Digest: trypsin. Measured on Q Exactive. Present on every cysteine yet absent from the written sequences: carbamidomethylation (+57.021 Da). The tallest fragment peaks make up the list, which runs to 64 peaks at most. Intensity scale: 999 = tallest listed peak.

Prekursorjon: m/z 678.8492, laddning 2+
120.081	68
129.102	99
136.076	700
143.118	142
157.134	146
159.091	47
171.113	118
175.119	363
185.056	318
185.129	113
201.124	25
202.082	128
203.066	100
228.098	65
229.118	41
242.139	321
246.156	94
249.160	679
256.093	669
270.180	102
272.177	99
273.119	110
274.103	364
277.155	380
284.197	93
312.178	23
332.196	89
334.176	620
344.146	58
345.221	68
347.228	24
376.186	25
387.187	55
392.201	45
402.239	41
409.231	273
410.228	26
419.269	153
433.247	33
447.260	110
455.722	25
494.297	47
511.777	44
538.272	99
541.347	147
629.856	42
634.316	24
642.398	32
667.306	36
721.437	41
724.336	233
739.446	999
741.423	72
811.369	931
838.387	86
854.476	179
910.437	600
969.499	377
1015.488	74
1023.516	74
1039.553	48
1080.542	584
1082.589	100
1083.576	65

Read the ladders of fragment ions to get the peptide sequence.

The precursor at m/z 678.8492, charge 2+, has a neutral mass of 1355.684 Da.

Take water plus a proton (19.018) as the start and read the y series from the C-terminus:
y1 175.119: +156.101 = R
y2 312.178: +137.059 = H
y3 409.231: +97.053 = P
y4 538.272: +129.041 = E
y? 724.336: +186.064 = maybe W, or A + D, or E + G; order not shown
y? 811.369: +87.033 = S
y? 910.437: +99.068 = V
y? 1023.516: +113.079 = L/I
y? 1080.542: +57.026 = G
Intact peptide (MH+) less the final y ion: 276.15 = maybe L/I + Y; order not shown

b ions, from the N-terminus, starting at a proton (1.007):
b2 277.155: +276.148 = maybe L/I + Y; order not shown
b3 334.176: +57.021 = G
b4 447.260: +113.084 = L/I

Putting the steps together: [276.148 Da]GLVS[186.064 Da]EPHR. This is not a full sequence. L = Leu or Ile.

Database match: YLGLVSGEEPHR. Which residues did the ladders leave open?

276.148 = YL (calculated 276.147)
186.064 = GE (calculated 186.064)
The whole peptide comes to 1355.683 Da, against 1355.684 measured.

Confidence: high
Fragment ions:
- 136.076: Imm-Y
- 143.118: internal-LG-CO
- 171.113: internal-LG
- 175.119: y1
- 249.160: a2
- 256.093: internal-SGE-H2O
- 270.180: internal-GLV
- 274.103: internal-SGE
- 277.155: b2
- 284.197: internal-LGL
- 312.178: y2
- 334.176: b3
- 392.201: y3-NH3
- 409.231: y3
- 447.260: b4
- 455.722: y8++
- 538.272: y4
- 724.336: y6
- 811.369: y7
- 910.437: y8
- 1023.516: y9
- 1080.542: y10